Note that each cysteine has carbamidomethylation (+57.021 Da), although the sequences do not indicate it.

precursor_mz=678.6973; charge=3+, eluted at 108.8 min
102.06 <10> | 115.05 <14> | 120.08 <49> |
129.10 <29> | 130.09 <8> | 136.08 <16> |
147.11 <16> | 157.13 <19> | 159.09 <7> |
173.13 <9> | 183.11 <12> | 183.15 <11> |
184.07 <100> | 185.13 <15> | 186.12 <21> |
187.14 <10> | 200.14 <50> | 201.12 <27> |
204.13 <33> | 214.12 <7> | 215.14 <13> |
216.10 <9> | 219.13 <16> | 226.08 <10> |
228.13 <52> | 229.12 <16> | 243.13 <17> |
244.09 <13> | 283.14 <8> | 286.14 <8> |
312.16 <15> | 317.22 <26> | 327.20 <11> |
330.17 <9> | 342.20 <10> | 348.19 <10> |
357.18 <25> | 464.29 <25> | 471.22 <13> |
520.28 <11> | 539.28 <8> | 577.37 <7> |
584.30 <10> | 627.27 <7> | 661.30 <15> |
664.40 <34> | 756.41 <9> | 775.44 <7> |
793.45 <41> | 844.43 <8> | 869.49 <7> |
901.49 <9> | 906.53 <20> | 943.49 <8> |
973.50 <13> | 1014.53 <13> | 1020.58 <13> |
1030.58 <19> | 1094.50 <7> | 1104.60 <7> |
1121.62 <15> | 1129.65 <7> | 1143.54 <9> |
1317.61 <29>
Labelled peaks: {"147.11": "y1", "204.13": "y2", "317.22": "y3", "464.29": "y4", "577.37": "y5", "664.40": "y6", "793.45": "y7", "906.53": "y8", "1020.58": "y9", "1121.62": "y10", "115.05": "b1", "228.13": "b2", "357.18": "b3", "471.22": "b4", "584.30": "b5", "129.10": "y1-H2O", "130.09": "y1-NH3", "186.12": "y2-H2O", "775.44": "y7-H2O", "1104.60": "y10-NH3", "200.14": "a2", "173.13": "int SL-CO", "183.11": "int SL-H2O", "187.14": "int TL-CO", "201.12": "int SL", "215.14": "int TL", "216.10": "int TN", "226.08": "int EN-H2O", "229.12": "int ID", "243.13": "int IE", "244.09": "int EN", "312.16": "int IDT-H2O", "330.17": "int IDT", "348.19": "int SLF", "102.06": "imm E", "120.08": "imm F"}
Best hit: [Carbamyl]-AIENIDTLTNLESLFLGK (99%)
Modified residues: carbamylation on the N-terminus
Theoretical neutral mass: 2033.0681 Da
Precursor mass error: +1.0 ppm
Matched intensity: 63%
Bonds covered: 15 of 17
Protein match: Protein phosphatase 1 regulatory subunit 7 (PPP1R7, Q15435)
Organism: Homo sapiens
Observed mass: 2033.070 Da

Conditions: Organism of origin: Homo sapiens. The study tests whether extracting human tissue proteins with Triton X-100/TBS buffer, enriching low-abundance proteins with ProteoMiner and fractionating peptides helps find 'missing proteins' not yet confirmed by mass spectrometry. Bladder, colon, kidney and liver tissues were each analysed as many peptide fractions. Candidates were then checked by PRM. Recorded for this sample: material: bladder tissue; method: LC-MS/MS, Q Exactive HF. The digest was prepared with trypsin. MS/MS fragmentation: HCD.